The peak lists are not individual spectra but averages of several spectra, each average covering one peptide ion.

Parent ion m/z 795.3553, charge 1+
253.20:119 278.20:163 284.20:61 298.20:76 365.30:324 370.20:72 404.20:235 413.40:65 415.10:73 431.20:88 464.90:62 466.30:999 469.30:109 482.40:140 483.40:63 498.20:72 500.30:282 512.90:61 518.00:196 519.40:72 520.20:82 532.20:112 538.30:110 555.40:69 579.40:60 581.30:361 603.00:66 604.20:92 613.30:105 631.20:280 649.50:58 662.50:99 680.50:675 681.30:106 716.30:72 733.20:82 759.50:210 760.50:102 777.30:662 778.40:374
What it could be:
  DVDTSMK (very high)
Modifications: none | Monoisotopic mass: 794.3480 Da | Intensity explained: 54% | Backbone bonds with an ion: 5 of 6 | From protein: UDP-N-acetylglucosamine 1-carboxyvinyltransferase (murA, P0A749) | Location: 49-55 | Species: Escherichia coli | Stretches of unproven order: M6-K7
What each peak is:
253.20 119 ?
278.20 163 y2
284.20 61 ?
298.20 76 ?
365.30 324 y3
370.20 72 ?
404.20 235 ?
413.40 65 ?
415.10 73 ?
431.20 88 b4
464.90 62 ?
466.30 999 y4
469.30 109 ?
482.40 140 ?
483.40 63 ?
498.20 72 ?
500.30 282 b5-H2O
512.90 61 ?
518.00 196 ?
519.40 72 ?
520.20 82 ?
532.20 112 ?
538.30 110 ?
555.40 69 ?
579.40 60 ?
581.30 361 y5
603.00 66 ?
604.20 92 ?
613.30 105 ?
631.20 280 b6-H2O
649.50 58 ?
662.50 99 ?
680.50 675 y6
681.30 106 ?
716.30 72 ?
733.20 82 ?
759.50 210 ?
760.50 102 ?
777.30 662 p-H2O
778.40 374 ?

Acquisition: The origin of the sample is Escherichia coli. Peptide fragmentation: CID. Low-resolution MS/MS; allow 0.5 m/z on fragment masses.